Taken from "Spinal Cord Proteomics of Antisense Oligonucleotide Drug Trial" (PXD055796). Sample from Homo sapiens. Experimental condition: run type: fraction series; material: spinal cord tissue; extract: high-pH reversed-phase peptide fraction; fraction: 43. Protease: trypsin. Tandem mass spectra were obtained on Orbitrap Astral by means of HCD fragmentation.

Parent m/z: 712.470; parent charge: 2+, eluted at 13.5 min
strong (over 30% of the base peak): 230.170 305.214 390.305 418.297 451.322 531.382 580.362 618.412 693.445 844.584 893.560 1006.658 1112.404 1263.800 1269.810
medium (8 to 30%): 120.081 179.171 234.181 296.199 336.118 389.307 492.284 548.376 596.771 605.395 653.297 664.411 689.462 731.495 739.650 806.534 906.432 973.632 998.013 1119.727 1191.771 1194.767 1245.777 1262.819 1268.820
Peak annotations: y(1) (451.322) | y(2) (580.362) | y(3) (693.445) | y(4) (806.534) | y(5) (893.560) | y(6) (1006.658) | b(1) (418.297) | b(2) (531.382) | b(3) (618.412) | b(4) (731.495) | b(5) (844.584) | b(6) (973.632) | a(1) (390.305) | tag ion (305.214)
Peptide call: [TMTpro]-LLSLLEK[TMTpro]
Reliability: strong, 85%
Close rivals: [TMTpro]-LISLIEK[TMTpro] [very weak, 10%]
Mass alone cannot separate the I and L versions.
Modified residues: a TMTpro tag on the N-terminus and a TMTpro tag on K7
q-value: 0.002
Measured neutral mass: 1422.925 Da
Order not shown by the fragments: none